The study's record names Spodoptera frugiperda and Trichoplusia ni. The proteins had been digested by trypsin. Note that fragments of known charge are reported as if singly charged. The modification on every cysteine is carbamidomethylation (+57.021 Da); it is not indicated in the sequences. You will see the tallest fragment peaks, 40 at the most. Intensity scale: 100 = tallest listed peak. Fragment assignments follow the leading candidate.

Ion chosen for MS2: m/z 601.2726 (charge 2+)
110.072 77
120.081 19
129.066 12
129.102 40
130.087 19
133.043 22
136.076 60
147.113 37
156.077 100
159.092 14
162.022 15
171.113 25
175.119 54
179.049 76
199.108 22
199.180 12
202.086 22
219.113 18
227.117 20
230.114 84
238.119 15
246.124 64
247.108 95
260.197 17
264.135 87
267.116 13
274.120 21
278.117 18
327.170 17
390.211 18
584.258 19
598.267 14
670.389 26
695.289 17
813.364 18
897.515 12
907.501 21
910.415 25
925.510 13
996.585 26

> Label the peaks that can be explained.
y1 156.077 | a2 264.135 | imm(H) 110.072 | imm(Y) 136.076 | y8 910.415 | b2-18 274.120 | y5 584.258 | y7 813.364 | y6-17 695.289 | imm(W) 159.092

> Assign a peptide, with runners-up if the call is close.
QYPTQGNWAH
Match probability: 99%
Other contenders: nothing close

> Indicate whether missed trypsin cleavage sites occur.
None were missed.

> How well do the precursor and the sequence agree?
The theoretical m/z is 601.2729, which gives an error of -0.5 ppm.